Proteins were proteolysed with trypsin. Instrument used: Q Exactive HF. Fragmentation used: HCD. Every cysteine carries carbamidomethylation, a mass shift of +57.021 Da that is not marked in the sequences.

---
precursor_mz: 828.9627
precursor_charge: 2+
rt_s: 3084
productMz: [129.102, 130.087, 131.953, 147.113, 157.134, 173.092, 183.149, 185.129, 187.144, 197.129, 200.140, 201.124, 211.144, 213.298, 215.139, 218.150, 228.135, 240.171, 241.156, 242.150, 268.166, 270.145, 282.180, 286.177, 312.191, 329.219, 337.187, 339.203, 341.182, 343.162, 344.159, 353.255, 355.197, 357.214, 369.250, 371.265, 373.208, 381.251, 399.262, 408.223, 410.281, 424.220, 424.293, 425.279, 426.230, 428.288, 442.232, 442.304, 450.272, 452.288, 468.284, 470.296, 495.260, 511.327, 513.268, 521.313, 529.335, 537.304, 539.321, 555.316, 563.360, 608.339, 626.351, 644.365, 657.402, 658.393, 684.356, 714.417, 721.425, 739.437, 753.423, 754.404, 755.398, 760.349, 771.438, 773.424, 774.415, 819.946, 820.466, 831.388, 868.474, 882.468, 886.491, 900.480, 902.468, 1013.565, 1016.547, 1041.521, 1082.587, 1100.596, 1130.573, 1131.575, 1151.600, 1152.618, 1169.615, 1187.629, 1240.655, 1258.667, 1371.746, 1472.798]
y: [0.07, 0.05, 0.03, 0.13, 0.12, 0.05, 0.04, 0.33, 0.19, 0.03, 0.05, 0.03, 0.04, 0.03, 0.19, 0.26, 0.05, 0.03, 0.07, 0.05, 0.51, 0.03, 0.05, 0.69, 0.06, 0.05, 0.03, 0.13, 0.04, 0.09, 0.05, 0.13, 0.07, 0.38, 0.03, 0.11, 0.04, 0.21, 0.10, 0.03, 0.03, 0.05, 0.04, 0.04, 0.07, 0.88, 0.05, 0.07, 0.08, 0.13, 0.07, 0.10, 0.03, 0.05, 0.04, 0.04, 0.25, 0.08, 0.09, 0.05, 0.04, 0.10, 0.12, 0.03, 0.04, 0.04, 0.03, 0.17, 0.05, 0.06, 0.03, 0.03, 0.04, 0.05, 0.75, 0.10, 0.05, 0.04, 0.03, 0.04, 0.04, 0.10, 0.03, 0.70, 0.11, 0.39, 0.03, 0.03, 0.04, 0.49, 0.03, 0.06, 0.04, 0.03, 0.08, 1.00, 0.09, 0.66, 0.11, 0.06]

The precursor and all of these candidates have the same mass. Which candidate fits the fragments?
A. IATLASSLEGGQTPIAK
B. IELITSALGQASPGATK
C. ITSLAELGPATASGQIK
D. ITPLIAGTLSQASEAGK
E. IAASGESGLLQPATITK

The peptide is IATLASSLEGGQTPIAK (A). b and y ions matched: 19 for A, 1 for B, 2 for C, 4 for D and 4 for E.

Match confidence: 99%
Labelled peaks:
- y1, 147.113
- y2, 218.150
- y4, 428.288
- y5, 529.335
- y7, 714.417
- y8, 771.438
- y9, 900.480
- y10, 1013.565
- y11, 1100.596
- y12, 1187.629
- y13, 1258.667
- y14, 1371.746
- y15, 1472.798
- b2, 185.129
- b3, 286.177
- b4, 399.262
- b5, 470.296
- b7, 644.365
- b9, 886.491
- y1-H2O, 129.102
- y1-NH3, 130.087
- y2-H2O, 200.140
- y2-NH3, 201.124
- y5-H2O, 511.327
- y8-H2O, 753.423
- y8-NH3, 754.404
- y9-H2O, 882.468
- y9-NH3++, 442.232
- y11-H2O, 1082.587
- y12-H2O, 1169.615
- y13-H2O, 1240.655
- b3-H2O, 268.166
- b4-H2O, 381.251
- b5-H2O, 452.288
- b6-H2O, 539.321
- b7-H2O, 626.351
- b8-H2O, 739.437
- b9-H2O, 868.474
- a2, 157.134
- a4, 371.265
- a5, 442.304
- int. AT, 173.092
- int. PI-CO, 183.149
- int. TL-CO, 187.144
- int. TL-H2O, 197.129
- int. PI, 211.144
- int. TL, 215.139
- int. PIA, 282.180
- int. TPI, 312.191
- int. GGQT, 344.159
- int. ATLA, 357.214
- int. TLAS, 373.208